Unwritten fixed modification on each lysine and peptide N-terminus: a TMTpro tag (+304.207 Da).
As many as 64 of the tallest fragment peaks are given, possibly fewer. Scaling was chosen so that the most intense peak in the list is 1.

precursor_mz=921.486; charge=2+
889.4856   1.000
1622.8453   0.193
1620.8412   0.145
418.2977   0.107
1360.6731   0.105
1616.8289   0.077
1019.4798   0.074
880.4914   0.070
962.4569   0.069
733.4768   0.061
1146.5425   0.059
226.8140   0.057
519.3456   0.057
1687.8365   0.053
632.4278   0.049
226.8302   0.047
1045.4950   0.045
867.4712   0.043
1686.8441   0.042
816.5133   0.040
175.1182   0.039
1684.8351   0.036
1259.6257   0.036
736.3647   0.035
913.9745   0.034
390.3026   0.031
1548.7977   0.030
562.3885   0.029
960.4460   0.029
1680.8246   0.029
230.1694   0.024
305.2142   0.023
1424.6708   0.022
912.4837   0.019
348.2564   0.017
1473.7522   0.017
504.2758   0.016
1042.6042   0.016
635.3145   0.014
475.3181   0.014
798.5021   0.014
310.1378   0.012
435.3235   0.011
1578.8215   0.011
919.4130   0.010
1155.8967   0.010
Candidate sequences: {"LTLTM[+15.9949]PETMSIER": 0.99}
Elemental formula: C72[13C]7H137N17[15N]2O26S2
Explained intensity: 62%
Bond coverage: 9 of 12
Precursor neutral mass: 1840.957 Da
Marked peaks:
y1+ 175.1182
cleaved tag 305.2142
a1+ 390.3026
b1+ 418.2977
y4+ 504.2758
b2+ 519.3456
b3+ 632.4278
y5+ 635.3145
b4+ 733.4768
y6+ 736.3647
b5-CH4SO+ 816.5133
parent-CH4SO++ 889.4856
parent-H2O++ 912.4837
y8+ 962.4569
b7-CH4SO+ 1042.6042
y9-CH4SO+ 1045.4950
y10-CH4SO+ 1146.5425
y11-CH4SO+ 1259.6257
y12-CH4SO+ 1360.6731
y12+ 1424.6708

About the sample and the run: Proteolysis was carried out with trypsin. Analysis was carried out on Orbitrap Fusion Lumos.